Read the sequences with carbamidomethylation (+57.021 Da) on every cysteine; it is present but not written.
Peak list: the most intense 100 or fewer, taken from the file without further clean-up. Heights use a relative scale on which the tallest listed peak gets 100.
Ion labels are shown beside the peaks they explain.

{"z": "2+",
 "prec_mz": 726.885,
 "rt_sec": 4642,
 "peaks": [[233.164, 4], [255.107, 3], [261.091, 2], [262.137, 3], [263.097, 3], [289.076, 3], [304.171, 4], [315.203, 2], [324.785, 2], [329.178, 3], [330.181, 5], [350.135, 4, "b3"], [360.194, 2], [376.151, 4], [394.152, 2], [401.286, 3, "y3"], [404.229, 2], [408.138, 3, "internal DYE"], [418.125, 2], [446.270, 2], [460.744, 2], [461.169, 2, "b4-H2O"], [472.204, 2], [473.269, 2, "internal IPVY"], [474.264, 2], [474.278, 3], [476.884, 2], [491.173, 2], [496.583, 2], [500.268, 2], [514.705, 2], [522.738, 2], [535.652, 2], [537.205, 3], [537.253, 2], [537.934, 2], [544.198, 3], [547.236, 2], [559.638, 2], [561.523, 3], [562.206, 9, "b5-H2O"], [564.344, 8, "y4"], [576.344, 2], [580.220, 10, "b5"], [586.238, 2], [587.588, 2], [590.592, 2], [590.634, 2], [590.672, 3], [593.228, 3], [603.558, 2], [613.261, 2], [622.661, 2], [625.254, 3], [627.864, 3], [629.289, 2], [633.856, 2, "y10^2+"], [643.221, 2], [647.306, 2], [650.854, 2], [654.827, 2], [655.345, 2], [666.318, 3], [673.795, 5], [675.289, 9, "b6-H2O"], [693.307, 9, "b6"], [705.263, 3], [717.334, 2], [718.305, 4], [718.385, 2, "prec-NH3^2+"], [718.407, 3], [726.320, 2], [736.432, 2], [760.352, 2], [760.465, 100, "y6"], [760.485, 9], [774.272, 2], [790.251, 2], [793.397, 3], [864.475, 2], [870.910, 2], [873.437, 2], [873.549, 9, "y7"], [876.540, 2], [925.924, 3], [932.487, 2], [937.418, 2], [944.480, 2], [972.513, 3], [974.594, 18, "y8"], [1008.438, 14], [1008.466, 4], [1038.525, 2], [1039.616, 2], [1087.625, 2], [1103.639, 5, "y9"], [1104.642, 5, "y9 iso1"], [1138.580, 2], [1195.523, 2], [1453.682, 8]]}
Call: ADYETIPVYILR
Probability: 0.99
Modified residues: none
Formula: C68H105N15O20
Monoisotopic mass: 1451.7660 Da
Protein: Cadherin-related family member 3 (CDHR3, F1MVQ2)
Residues whose order the peaks leave open: A1-D2, P7-V8, I10-R12

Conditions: The biological source of the sample is Bos taurus. Embryo pools lysed, reduced, alkylated and Trypsin/LysC digested with PreOmics iST kit; one embryo-equivalent (~300 ng) on Aurora C18 nanoLC column, 120 min gradient, timsTOF Pro DDA-PASEF; spectral counting quantification. Proteolysis: trypsin. Analysis was carried out on timsTOF Pro.